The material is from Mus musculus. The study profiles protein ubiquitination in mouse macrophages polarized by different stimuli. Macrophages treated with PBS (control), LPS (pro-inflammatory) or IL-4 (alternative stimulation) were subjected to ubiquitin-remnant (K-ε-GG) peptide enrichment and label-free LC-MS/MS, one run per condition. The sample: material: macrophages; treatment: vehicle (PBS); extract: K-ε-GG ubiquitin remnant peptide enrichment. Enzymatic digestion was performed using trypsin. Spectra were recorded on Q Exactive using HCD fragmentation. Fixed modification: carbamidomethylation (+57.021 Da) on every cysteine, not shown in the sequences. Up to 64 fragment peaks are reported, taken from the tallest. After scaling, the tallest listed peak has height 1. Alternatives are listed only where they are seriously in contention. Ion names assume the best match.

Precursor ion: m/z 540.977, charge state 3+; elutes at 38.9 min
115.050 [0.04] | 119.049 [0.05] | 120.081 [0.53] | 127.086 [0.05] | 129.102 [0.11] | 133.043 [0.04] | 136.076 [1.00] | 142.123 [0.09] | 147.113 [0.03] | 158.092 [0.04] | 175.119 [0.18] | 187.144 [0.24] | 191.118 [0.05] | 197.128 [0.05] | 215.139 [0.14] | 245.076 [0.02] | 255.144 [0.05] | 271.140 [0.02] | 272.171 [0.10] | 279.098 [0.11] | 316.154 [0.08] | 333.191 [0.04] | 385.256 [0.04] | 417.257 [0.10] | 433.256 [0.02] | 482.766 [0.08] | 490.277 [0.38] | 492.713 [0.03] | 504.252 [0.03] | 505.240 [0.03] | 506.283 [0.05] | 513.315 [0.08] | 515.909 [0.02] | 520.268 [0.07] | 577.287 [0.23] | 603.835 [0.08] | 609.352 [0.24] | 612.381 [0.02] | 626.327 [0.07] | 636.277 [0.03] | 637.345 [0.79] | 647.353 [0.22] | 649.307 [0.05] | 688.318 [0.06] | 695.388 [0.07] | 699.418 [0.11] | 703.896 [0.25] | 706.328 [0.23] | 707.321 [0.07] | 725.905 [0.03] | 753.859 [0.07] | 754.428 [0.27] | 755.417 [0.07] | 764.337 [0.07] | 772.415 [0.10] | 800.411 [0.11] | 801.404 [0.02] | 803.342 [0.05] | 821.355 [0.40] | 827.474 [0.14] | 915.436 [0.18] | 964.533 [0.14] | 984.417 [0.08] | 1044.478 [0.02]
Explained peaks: y1 175.119, y2 272.171, y3 385.256, y4 513.315, y5 612.381, y6 699.418, y7 827.474, y8 964.533, y8++ 482.766, y9++ 603.835, y10++ 647.353, y11++ 703.896, y12++ 754.428, b2 215.139, y1-NH3 158.092, y2-NH3 255.144, y11-NH3++ 695.388, b2-H2O 197.128, a2 187.144
Proposed peptide: ITLSK[+114.0429]HQSVQLPR
Assignment confidence: very high
PTMs: a diglycine remnant of ubiquitin on K5
Formula: C70H121N23O21
Share of listed intensity explained: 28%
Bond coverage: 12 of 12
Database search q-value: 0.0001
Protein: Polypyrimidine tract-binding protein 1 (Ptbp1, P17225)
Protein positions: 430-442
Order taken from the database: none